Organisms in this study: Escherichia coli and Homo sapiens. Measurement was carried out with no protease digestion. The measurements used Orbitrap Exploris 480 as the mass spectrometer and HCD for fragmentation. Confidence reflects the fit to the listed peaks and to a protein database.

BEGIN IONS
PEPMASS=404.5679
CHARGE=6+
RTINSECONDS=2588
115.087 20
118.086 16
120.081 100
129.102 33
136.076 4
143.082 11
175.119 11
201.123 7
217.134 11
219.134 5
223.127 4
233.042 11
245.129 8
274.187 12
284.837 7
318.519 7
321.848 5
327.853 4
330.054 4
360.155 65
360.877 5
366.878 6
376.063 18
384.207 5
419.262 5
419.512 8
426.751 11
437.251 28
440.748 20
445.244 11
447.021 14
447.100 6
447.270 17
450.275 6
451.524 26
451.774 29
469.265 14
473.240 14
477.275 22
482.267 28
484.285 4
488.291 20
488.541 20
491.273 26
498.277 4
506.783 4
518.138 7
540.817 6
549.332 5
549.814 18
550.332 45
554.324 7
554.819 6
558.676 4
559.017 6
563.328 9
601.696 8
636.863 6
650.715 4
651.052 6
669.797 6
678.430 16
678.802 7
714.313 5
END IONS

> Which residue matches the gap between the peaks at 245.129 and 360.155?
Taking the difference yields 115.026, in agreement with aspartate (D), residue mass 115.027.

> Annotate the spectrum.
175.119 (y1) | 274.187 (y2) | 437.251 (y3) | 550.332 (y4) | 678.430 (y5) | 558.676 (y13+++) | 601.696 (y14+++) | 650.715 (y15+++) | 245.129 (b2) | 360.155 (b3) | 473.240 (b4) | 217.134 (a2) | 445.244 (a4) | 120.081 (immonium F) | 136.076 (immonium Y) | 651.052 (y15+++ iso1)

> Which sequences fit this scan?
PFDLFENRKKKNNIKLYVR (99%)

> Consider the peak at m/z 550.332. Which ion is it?
m/z 550.332: y4, the last 4 residues (LYVR), charge 1+.

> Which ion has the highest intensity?
The signal at m/z 120.081 is annotated immonium F: the immonium ion of phenylalanine.

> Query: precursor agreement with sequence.
The calculated m/z is 404.5680, so the error is -0.3 ppm.

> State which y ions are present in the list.
y1, y2, y3, y4, y5, y13, y14 and y15.